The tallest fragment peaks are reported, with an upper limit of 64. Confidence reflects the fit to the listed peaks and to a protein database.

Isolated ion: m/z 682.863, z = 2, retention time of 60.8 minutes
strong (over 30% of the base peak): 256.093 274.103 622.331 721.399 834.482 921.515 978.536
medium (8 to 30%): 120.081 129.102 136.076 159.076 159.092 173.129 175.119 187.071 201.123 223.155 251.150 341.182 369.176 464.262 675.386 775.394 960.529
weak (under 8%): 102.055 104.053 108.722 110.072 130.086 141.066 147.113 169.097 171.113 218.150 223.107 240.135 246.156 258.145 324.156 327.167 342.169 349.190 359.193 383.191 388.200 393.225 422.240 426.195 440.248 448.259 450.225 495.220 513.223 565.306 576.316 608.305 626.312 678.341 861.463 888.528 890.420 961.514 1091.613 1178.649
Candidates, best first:
* GESLGSIVGTAFAR	99%
Modified residues: none | Elemental formula: C59H97N17O20 | Calculated mass: 1363.7096 Da | Backbone bonds with an ion: 12 of 13 | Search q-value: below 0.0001
Annotated peaks:
  102.055 Imm-E
  120.081 Imm-F
  159.076 a2
  171.113 int. LG
  173.129 int. SL-CO
  175.119 y1
  187.071 b2
  201.123 int. SL
  240.135 int. SLG-H2O
  246.156 y2
  256.093 b3-H2O
  258.145 int. SLG
  274.103 b3
  369.176 b4-H2O
  393.225 y3
  426.195 b5-H2O
  464.262 y4
  565.306 y5
  622.331 y6
  626.312 b7-H2O
  721.399 y7
  834.482 y8
  921.515 y9
  960.529 y10-H2O
  961.514 y10-NH3
  978.536 y10
  1091.613 y11
  1178.649 y12

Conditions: The sample is from Maribacter sp. MAR_2009_72. Cells pelleted, bead-beating lysis, short SDS-PAGE run, in-gel trypsin digestion, C18 desalting; EASY-nLC 1200 with self-packed C18 column, 85 min gradient, Q Exactive HF data-dependent top 15 acquisition, label-free quantification. Conditions of this sample: strain: MAR_2009_72 (DSM 29384); material: cells; medium: HaHa_100V with 0.3 g/L casamino acids; treatment: galactose; dose: 2 g/L; time: harvest at OD600 0.25. The peptides result from digestion with trypsin. Setup: Q Exactive HF, HCD.